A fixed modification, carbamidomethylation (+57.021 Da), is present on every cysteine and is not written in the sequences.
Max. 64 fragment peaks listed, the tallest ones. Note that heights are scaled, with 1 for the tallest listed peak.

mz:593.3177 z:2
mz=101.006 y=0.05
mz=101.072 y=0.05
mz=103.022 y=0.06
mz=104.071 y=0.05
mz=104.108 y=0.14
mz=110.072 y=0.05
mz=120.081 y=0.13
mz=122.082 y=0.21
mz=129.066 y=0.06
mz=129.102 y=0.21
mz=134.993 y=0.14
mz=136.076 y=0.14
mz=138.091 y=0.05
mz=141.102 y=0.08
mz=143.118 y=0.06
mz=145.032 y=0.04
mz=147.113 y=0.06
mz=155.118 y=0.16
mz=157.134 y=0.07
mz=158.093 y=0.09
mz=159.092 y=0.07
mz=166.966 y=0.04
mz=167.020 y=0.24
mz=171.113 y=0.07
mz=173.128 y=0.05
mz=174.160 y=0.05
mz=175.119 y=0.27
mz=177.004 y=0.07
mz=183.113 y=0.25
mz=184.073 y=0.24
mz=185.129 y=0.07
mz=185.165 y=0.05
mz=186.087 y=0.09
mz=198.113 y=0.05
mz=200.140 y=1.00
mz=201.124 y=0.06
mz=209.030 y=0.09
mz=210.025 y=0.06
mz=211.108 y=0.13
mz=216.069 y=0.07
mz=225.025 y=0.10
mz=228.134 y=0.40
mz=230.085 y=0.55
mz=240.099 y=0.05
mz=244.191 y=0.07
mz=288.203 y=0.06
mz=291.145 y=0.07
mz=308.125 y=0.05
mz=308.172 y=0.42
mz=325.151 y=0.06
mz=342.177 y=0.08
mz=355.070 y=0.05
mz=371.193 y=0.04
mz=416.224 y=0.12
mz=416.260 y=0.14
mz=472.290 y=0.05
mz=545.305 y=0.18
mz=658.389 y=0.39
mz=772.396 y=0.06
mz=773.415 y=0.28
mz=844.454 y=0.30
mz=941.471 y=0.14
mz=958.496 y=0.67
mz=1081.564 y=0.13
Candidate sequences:
  NLNADLEQLR | 99%
Modifications: none; Elemental formula: C49H84N16O18; Monoisotopic mass: 1184.6149 Da; Explained intensity: 47%; Precursor neutral mass: 1184.621 Da; Order not fixed by the main ion series: N1-L2
Assignments:
200.140  a2
958.496  y8
228.134  b2
658.389  y5
844.454  y7
773.415  y6
175.119  y1
545.305  y4
941.471  y8-NH3
416.260  y3
211.108  b2-NH3
186.087  NA internal
158.093  y1-NH3
342.177  b3
288.203  y2
325.151  b3-NH3
101.072  imm Q
371.193  LEQ internal

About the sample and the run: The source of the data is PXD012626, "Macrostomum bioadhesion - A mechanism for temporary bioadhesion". In terms of species, the sample is from Macrostomum lignano. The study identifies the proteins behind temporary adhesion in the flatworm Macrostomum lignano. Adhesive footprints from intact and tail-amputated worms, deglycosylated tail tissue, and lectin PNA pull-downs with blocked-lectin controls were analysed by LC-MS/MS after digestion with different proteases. Conditions of this sample: strain: DV1. The digest was prepared with trypsin. Mass spectrometer Q Exactive, fragmentation HCD.